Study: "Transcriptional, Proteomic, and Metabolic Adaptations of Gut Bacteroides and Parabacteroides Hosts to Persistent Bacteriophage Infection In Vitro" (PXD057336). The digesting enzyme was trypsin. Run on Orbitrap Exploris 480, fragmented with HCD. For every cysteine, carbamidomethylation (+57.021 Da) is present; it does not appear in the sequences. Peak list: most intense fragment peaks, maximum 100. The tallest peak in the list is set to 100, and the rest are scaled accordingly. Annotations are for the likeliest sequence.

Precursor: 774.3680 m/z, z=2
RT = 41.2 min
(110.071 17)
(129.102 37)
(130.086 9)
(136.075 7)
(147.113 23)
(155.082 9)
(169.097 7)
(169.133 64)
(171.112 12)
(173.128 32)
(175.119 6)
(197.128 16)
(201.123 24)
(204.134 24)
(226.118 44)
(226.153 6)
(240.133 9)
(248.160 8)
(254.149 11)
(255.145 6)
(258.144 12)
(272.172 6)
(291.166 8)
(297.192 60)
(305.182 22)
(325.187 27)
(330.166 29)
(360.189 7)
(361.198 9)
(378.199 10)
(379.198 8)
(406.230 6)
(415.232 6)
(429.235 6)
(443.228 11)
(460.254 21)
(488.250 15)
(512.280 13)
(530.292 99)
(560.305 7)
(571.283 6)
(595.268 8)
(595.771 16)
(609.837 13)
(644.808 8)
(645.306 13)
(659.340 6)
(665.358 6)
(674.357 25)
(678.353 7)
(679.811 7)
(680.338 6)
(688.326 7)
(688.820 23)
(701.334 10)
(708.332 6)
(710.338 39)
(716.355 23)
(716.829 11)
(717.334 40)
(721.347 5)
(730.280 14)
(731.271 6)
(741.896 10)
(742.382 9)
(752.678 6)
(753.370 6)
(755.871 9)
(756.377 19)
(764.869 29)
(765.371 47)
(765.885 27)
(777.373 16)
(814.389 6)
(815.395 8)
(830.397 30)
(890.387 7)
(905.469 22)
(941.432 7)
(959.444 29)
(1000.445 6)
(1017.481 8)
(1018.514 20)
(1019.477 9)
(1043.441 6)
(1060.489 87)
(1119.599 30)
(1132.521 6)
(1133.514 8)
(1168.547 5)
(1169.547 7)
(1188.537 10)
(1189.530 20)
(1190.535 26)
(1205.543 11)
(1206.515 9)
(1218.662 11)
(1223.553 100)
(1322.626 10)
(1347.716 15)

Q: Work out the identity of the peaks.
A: 129.102 y1-H2O, 130.086 y1-NH3, 136.075 imm Y, 147.113 y1, 155.082 int(GP), 169.133 int(PV-CO), 197.128 int(PV), 204.134 y2, 226.118 b3, 254.149 int(GPV), 297.192 a4, 305.182 y3, 325.187 b4, 360.189 int(PVY), 415.232 y4-H2O, 460.254 a5, 488.250 b5, 512.280 y5-H2O, 530.292 y5, 571.283 b6-H2O, 659.340 y6, 701.334 y13-H2O^2, 710.338 y13^2, 716.355 y7, 765.371 parent-H2O^2, 830.397 y8, 941.432 y9-H2O, 959.444 y9, 1000.445 b10-H2O, 1060.489 y10, 1205.543 y11-H2O, 1206.515 y11-NH3, 1223.553 y11, 1322.626 y12

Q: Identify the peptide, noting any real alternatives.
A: AGPVYTENGEPQTGK
Est. probability: 99%
Probable co-eluting peptide: TVEVTLKNEQGTTK, 2+, precursor 774.42. Ions: 201.123 b2, 248.160 y2, 330.166 b3, 406.230 y4, 429.235 b4, 777.373 y7, 905.469 y8, 1119.599 y10, 1218.662 y11, 1347.716 y12